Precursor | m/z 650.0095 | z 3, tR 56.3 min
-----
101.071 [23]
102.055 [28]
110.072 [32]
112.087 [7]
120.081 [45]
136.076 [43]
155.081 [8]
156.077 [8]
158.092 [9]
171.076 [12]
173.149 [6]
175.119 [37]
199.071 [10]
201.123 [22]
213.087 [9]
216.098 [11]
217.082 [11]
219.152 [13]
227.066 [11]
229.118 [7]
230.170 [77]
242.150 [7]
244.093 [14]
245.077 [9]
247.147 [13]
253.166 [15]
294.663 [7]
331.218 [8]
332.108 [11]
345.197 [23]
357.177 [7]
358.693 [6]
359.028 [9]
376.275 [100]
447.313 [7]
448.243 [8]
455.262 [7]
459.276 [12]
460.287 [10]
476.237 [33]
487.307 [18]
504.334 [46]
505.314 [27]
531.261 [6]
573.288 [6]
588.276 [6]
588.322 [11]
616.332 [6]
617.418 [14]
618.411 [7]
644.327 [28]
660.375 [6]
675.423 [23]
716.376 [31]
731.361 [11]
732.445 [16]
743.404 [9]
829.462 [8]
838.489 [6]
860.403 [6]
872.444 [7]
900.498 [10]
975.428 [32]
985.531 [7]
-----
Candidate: (tmt)-DMPASEDLQDLQK(tmt)
Reliability: near certain, 99%
Lower-ranked matches: n/a
Formula: C77[13C]8H140N18[15N]2O29S | Calculated monoisotopic mass: 1947.0025 Da | Share of listed intensity explained: 44% | Cleavages seen: 11 of 12 | Taxon: Homo sapiens | Order not shown by the fragments: L8-Q9
Annotated peaks:
y1 +K(tmt) 376.275
y2 +Q 504.334
y3 +L 617.418
y4 +D 732.445
b1 +(tmt)-D 345.197
b2 +M 476.237
b3 +P 573.288
b4 +A 644.327
b5 +S 731.361
b6 +E 860.403
b7 +D 975.428
a2 448.243
a4 616.332
internal SED 332.108
internal DLQ 357.177
imm. Q 101.071
imm. E 102.055
whole tag 230.170

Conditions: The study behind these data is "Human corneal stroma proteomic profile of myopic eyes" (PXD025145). Sample origin: Homo sapiens. The protease used was trypsin. Peptides were fragmented with HCD and the spectra were recorded on Q Exactive.